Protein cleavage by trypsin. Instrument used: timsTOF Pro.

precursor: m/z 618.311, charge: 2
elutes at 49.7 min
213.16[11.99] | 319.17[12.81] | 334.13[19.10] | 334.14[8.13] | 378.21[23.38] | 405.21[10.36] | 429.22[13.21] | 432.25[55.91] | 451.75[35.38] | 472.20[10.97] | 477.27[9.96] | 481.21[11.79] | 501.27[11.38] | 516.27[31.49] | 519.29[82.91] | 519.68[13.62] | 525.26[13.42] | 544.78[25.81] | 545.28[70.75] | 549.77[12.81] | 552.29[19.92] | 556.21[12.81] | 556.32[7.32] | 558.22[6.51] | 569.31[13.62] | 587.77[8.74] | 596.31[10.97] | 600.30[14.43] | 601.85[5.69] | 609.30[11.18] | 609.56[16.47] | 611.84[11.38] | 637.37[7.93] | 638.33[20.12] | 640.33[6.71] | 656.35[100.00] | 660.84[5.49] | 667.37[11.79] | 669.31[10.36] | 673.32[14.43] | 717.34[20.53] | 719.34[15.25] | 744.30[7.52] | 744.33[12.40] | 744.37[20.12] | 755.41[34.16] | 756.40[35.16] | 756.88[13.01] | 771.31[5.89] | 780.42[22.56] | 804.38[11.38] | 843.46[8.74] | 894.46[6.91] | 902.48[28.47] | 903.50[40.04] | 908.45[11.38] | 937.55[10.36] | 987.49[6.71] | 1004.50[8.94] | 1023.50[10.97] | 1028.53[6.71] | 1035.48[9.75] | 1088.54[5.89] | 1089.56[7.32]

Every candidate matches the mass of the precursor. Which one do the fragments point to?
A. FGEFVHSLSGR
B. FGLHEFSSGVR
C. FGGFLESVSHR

Candidate A: FGEFVHSLSGR.

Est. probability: 99%
Annotation: y3 = 319.17, b3 = 334.14, y7++ = 378.21, y4 = 432.25, y8++ = 451.75, b4 = 481.21, y5-H2O = 501.27, y9++ = 516.27, y5 = 519.29, y10++ = 544.78, precursor-H2O++ = 609.30, y6-H2O = 638.33, y6 = 656.35, b6 = 717.34, y7 = 755.41, b7 = 804.38, y8 = 902.48, b9 = 1004.50, y10 = 1088.54